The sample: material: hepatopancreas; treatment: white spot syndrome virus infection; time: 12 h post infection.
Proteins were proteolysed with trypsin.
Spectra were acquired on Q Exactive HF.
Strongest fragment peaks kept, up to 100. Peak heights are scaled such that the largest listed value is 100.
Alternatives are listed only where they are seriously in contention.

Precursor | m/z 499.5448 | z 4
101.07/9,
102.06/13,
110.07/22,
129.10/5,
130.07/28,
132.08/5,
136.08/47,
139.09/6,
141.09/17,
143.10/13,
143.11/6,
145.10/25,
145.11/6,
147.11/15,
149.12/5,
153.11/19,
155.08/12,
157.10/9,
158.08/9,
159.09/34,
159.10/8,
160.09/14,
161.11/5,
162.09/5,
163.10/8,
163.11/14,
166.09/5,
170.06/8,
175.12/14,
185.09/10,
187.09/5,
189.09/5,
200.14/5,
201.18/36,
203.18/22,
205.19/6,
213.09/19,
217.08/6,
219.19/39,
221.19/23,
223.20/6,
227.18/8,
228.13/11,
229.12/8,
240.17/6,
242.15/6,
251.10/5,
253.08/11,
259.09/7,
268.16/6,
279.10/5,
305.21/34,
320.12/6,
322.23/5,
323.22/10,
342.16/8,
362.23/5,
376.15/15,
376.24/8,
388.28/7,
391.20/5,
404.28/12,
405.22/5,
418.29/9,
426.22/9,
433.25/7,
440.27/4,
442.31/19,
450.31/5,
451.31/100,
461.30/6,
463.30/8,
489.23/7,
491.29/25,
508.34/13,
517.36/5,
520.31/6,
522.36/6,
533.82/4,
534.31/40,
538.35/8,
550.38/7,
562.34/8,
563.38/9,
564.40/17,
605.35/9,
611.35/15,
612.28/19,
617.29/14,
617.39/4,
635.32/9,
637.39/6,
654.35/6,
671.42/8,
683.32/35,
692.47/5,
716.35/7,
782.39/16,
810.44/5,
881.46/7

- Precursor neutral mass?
  1994.150 Da, obtained as 4 × (m/z − 1.00728).

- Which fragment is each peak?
  451.31 y1; 442.31 y2++; 563.38 y4++; 671.42 y6++; 491.29 b1; 654.35 b2; 463.30 a1; 102.06 E immonium; 136.08 Y immonium; 159.09 W immonium

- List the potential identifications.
  [iTRAQ8plex]-WYSEELK[iTRAQ8plex]K[iTRAQ8plex]
Estimated confidence: 95%

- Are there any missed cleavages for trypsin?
  missed=1; after K7.

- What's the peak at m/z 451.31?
  m/z: 451.31 | Ion: y1 | Description: the last residue (K), charge 1+

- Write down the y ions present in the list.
  y1, y2, y4 and y6.

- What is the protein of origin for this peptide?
  Putative early endosome antigen 1 (C7M84_021941, A0A3R7Q377), residues 123 to 130.